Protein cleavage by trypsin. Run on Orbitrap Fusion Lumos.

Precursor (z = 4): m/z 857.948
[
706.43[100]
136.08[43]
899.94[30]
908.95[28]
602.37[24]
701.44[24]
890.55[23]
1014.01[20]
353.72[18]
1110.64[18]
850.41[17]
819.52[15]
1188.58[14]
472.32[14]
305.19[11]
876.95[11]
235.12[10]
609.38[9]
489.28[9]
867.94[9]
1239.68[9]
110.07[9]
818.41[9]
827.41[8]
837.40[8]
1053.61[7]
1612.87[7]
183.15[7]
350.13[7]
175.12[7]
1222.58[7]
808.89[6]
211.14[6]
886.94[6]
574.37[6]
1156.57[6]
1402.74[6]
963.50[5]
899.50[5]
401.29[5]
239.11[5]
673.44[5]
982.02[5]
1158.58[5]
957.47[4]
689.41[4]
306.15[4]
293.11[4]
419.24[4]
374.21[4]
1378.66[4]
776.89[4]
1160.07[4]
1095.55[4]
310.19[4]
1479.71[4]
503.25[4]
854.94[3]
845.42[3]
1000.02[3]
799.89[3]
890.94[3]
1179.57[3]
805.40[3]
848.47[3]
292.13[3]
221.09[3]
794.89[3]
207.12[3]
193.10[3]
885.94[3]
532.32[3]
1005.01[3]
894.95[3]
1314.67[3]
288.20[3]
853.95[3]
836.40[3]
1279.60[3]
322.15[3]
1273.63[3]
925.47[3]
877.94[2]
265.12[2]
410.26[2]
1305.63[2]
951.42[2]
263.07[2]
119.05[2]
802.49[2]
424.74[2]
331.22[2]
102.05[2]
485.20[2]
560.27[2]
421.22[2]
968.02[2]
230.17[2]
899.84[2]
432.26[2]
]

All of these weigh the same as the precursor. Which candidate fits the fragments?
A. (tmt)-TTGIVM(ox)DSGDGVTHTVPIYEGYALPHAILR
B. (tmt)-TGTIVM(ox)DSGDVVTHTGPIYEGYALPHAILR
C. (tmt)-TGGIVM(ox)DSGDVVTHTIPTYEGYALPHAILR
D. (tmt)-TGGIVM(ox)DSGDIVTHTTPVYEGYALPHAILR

(tmt)-TTGIVM(ox)DSGDGVTHTVPIYEGYALPHAILR, choice A.

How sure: very strong, 99%
Annotated peaks: 175.12 y1 | 288.20 y2 | 401.29 y3 | 472.32 y4 | 609.38 y5 | 305.19 y5++ | 706.43 y6 | 353.72 y6++ | 819.52 y7 | 410.26 y7++ | 890.55 y8 | 1053.61 y9 | 1110.64 y10 | 1239.68 y11 | 1402.74 y12 | 1612.87 y14 | 331.22 b1 | 432.26 b2 | 489.28 b3 | 602.37 b4 | 701.44 b5 | 848.47 b6 | 963.50 b7 | 1222.58 b10 | 1279.60 b11 | 1378.66 b12 | 1479.71 b13 | 808.89 b14++ | 908.95 b16++ | 957.47 b17++ | 1014.01 b18++ | 1095.55 b19++ | 1160.07 b20++ | 1188.58 b21++ | 1305.63 b23++ | 689.41 y6-NH3 | 802.49 y7-NH3 | 899.50 b7-CH4SO | 1158.58 b10-CH4SO | 1314.67 b12-CH4SO | 799.89 b14-H2O++ | 850.41 b15-H2O++ | 899.94 b16-H2O++ | 1005.01 b18-H2O++ | 1179.57 b21-H2O++ | 574.37 a4 | 673.44 a5 | 183.15 int PI-CO | 193.10 int GY-CO | 207.12 int PH-CO | 211.14 int PI | 221.09 int GY | 235.12 int PH | 239.11 int TH | 263.07 int M(ox)D | 265.12 int YE-CO | 292.13 int GYA | 293.11 int YE | 306.15 int PHA | 350.13 int YEG | 374.21 int PIY | 419.24 int ALPH | 503.25 int PIYE | 532.32 int PHAIL | 560.27 int PIYEG | 102.05 immonium E | 110.07 immonium H | 136.08 immonium Y | 230.17 cleaved tag